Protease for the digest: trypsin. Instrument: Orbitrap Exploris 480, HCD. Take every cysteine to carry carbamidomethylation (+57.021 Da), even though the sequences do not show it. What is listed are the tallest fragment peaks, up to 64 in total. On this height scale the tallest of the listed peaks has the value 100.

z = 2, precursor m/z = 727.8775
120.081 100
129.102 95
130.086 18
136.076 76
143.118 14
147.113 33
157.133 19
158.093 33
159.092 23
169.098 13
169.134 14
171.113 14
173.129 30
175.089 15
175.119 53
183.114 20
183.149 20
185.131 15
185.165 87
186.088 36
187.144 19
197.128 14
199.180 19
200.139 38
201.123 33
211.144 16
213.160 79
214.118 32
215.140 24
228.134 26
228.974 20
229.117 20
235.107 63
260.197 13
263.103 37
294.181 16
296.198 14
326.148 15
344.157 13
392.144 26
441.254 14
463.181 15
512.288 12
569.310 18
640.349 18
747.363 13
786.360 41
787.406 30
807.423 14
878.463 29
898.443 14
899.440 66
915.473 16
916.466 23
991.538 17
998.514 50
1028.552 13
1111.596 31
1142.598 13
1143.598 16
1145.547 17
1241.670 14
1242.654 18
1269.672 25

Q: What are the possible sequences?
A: NAGTLVIFMFADR [high]

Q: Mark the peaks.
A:
- 120.081: immonium F
- 158.093: a2
- 175.119: y1
- 186.088: b2
- 326.148: b4-H2O
- 344.157: b4
- 786.360: y6
- 899.440: y7
- 998.514: y8
- 1111.596: y9
- 1269.672: y11
Apparently also in the isolation window: DFEAIAFEAAELK, 2+, precursor 727.36. Ions: y1 147.113, y2 260.197, b2 263.103, b3 392.144, b4 463.181, y7 807.423, y8 878.463